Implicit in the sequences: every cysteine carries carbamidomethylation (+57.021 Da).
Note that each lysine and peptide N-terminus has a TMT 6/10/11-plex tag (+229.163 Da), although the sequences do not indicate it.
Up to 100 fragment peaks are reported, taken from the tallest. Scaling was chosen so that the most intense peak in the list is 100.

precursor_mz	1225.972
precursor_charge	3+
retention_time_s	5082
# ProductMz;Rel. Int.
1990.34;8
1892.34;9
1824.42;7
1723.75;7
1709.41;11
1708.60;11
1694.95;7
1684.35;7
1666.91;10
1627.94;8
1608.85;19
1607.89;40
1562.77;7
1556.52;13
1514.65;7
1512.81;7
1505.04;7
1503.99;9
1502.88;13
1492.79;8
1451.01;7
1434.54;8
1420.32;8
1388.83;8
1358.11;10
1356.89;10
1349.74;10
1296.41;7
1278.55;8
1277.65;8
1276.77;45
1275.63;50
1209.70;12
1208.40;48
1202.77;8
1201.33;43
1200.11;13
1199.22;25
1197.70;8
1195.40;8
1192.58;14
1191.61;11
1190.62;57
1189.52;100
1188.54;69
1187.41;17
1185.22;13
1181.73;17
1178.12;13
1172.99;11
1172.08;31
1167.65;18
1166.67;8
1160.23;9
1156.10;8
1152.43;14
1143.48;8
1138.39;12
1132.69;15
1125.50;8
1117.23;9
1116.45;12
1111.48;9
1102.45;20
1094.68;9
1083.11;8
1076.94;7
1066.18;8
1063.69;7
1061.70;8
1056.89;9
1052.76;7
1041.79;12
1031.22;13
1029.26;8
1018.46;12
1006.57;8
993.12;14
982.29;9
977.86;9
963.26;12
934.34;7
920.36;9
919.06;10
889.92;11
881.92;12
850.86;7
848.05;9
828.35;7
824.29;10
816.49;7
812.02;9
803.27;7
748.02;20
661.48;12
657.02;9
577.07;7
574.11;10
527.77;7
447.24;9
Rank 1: SGSISYTELQQALSQMGYNLSPQFTQLLVSR, fairly confident
Mods: only the fixed ones
Chemical formula: C159[13C]4H260N41[15N]O52S
Calculated mass: 3674.8817 Da
Intensity explained: 27%
Backbone bonds with an ion: 12 of 30
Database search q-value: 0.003
Protein: Peflin (PEF1, Q9UBV8)
Taxon: Homo sapiens
Observed mass: 3674.894 Da
Stretches of unproven order: S1-S5, Y6-E8, Q10-A12, Q15-M16, G17-Y18, P22-F24, T25-R31
Assigned peaks: b8²⁺ at 527.77 | b5 at 661.48 | b12²⁺ at 748.02 | y7 at 816.49 | b16²⁺ at 977.86 | b9 at 1167.65 | y10 at 1188.54 | b20²⁺ at 1201.33 | y11 at 1275.63 | y11 iso1 at 1276.77 | y12 at 1388.83 | y13 at 1502.88 | y13 iso1 at 1503.99 | b13 at 1607.89 | b13 iso1 at 1608.85 | a14 at 1666.91 | b14 at 1694.95

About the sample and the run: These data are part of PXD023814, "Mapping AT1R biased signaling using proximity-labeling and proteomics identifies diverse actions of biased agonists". This sample is of Homo sapiens origin. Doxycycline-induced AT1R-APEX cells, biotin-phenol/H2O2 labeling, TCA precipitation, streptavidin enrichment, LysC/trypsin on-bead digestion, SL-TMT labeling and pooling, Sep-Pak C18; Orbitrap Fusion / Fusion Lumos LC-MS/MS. Conditions of this sample: material: cells (streptavidin-enriched proximity-labeled proteins); genotype: doxycycline-inducible AT1R-APEX overexpression; extract: biotin-streptavidin enrichment; method: TMT multiplexed labeling, Orbitrap. Protease used: trypsin. Ions fragmented via CID. MS2 resolution: low (0.5 m/z tolerance).